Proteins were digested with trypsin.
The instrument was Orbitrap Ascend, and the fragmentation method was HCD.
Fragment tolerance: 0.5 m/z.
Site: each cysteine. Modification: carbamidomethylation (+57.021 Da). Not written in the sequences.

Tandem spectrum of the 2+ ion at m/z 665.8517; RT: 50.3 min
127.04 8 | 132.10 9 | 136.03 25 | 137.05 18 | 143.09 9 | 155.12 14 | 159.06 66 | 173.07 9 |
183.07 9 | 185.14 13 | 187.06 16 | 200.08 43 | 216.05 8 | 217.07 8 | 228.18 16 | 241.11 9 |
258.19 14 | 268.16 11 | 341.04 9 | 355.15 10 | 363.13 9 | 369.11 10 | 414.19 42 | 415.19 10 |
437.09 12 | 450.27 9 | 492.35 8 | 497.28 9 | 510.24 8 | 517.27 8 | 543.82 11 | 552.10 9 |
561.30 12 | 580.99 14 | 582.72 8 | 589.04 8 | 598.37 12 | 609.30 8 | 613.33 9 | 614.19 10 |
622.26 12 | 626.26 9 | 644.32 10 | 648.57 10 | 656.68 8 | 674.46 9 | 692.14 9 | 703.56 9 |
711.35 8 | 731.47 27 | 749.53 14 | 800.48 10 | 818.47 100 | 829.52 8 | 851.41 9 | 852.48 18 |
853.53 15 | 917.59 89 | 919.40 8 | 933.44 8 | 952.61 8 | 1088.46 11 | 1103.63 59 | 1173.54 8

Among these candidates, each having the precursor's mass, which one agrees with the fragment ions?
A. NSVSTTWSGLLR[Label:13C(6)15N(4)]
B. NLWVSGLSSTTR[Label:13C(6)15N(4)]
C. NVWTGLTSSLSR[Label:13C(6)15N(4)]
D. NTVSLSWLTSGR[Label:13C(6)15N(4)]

It is B, NLWVSGLSSTTR[Label:13C(6)15N(4)].

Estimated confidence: 99%
Peak identities: 185.14 is y1, 561.30 is y5, 674.46 is y6, 731.47 is y7, 818.47 is y8, 917.59 is y9, 1103.63 is y10, 228.18 is b2, 414.19 is b3, 268.16 is y2-18, 800.48 is y8-18, 200.08 is a2, 829.52 is a8, 159.06 is Imm-W, 415.19 is b3 M+1